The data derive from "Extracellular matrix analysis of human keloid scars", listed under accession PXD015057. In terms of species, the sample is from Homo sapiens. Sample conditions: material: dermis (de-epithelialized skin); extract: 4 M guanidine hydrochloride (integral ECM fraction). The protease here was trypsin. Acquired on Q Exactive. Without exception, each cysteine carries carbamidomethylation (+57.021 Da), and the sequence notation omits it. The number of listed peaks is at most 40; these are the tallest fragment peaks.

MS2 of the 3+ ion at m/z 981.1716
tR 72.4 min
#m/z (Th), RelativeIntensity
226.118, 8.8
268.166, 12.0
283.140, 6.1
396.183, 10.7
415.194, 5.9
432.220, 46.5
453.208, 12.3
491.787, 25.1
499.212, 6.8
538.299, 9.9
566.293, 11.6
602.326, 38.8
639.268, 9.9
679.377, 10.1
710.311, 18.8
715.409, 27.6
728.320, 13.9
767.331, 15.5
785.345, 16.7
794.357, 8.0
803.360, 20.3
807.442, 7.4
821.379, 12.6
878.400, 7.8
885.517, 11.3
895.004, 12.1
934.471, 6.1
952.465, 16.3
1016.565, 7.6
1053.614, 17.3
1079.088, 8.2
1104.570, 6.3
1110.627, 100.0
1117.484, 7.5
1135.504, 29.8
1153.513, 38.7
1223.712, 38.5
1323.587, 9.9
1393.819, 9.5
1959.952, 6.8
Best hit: GPSGEAGTAGPP(+15.99)GTP(+15.99)GPQGLLGAPGILGLP(+15.99)GSR, doubtful, 35%
Labelled peaks: {"y12": 1110.627, "y4": 432.220, "y6": 602.326, "b14": 1153.513, "y13": 1223.712, "b14-H2O": 1135.504, "y7": 715.409, "y10²⁺": 491.787, "b9-H2O": 710.311, "y11": 1053.614, "b10": 785.345, "b10-H2O": 767.331, "b9": 728.320, "internal P(+15.99)GPQG": 453.208, "y19²⁺": 895.004, "internal PGI": 268.166, "internal P(+15.99)GPQGL": 566.293, "y9": 885.517, "b16": 1323.587, "b8-H2O": 639.268, "y15": 1393.819, "internal PQ": 226.118, "y23²⁺": 1079.088, "b6": 499.212, "b23": 1959.952, "internal GPQ": 283.140, "y4-NH3": 415.194}